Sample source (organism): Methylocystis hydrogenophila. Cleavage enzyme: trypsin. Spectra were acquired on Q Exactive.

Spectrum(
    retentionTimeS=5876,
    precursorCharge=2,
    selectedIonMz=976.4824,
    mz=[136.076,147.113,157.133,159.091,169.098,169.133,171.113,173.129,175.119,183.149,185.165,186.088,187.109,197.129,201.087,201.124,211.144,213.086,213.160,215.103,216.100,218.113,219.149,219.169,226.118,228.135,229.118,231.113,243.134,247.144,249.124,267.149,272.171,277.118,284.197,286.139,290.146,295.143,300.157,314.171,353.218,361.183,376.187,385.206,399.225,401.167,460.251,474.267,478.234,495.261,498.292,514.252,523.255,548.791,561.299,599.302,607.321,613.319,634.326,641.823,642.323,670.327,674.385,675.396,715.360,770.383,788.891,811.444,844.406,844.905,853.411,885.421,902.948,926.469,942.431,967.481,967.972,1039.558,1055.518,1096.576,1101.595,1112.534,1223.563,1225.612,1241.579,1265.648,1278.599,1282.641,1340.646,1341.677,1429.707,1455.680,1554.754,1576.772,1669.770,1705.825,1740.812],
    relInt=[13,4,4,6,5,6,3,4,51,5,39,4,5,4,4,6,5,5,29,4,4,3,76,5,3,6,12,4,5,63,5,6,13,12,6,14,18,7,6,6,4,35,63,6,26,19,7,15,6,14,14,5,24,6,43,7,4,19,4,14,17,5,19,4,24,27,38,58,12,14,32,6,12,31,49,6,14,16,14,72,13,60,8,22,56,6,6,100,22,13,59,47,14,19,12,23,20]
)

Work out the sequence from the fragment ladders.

Precursor record: m/z 976.4824 | charge 2+ | neutral mass 1950.950 Da.

y series read C-terminus first; origin at water plus a proton (19.018):
y1 175.119: +156.101 = R
y2 290.146: +115.027 = D
y3 361.183: +71.037 = A
y4 474.267: +113.084 = L/I
y5 561.299: +87.032 = S
y6 674.385: +113.086 = L/I
y7 811.444: +137.059 = H
y8 926.469: +115.025 = D
y9 1039.558: +113.089 = L/I
y10 1096.576: +57.018 = G
y11 1225.612: +129.036 = E
y12 1282.641: +57.029 = G
y13 1429.707: +147.066 = F
y14 1576.772: +147.065 = F
y15 1705.825: +129.053 = E
Step from the final y ion to the whole peptide (MH+): 246.13 = maybe F + V; order not shown

b ladder as read from the N-terminus, with a proton (1.007) as the base:
b2 247.144: +246.137 = maybe F + V; order not shown
b3 376.187: +129.043 = E
b4 523.255: +147.068 = F
b5 670.327: +147.072 = F

Putting the steps together: [246.137 Da]EFFGEGLDHLSLADR. This is not a full sequence. I and L are not distinguished.

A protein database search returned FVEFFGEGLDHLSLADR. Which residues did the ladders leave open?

- FV: calculated 246.137, observed 246.137
The peptide's calculated mass is 1950.948 Da.

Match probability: 99%
Fragment assignments: 1282.64 -> y12, 219.15 -> a2, 1096.58 -> y10, 376.19 -> b3, 247.14 -> b2, 1429.71 -> y13, 811.44 -> y7, 175.12 -> y1, 561.30 -> y5, 788.89 -> y14++, 361.18 -> y3, 853.41 -> y15++, 926.47 -> y8, 715.36 -> y13++, 523.26 -> b4, 1705.83 -> y15, 1225.61 -> y11, 674.39 -> y6, 1576.77 -> y14, 290.15 -> y2, 642.32 -> y12++ iso1, 1039.56 -> y9, 474.27 -> y4, 844.91 -> y15-NH3++, 286.14 -> int GLD, 967.97 -> parent-NH3++, 495.26 -> a4, 641.82 -> y12++, 844.41 -> y15-H2O++, 902.95 -> y16++, 229.12 -> int VE, 277.12 -> int EF, 295.14 -> int FF, 548.79 -> y10++, 201.12 -> int LS, 267.15 -> int FF-CO, 300.16 -> int EGL, 967.48 -> parent-H2O++, 670.33 -> b5, 249.12 -> int EF-CO, 173.13 -> int LS-CO, 171.11 -> int GL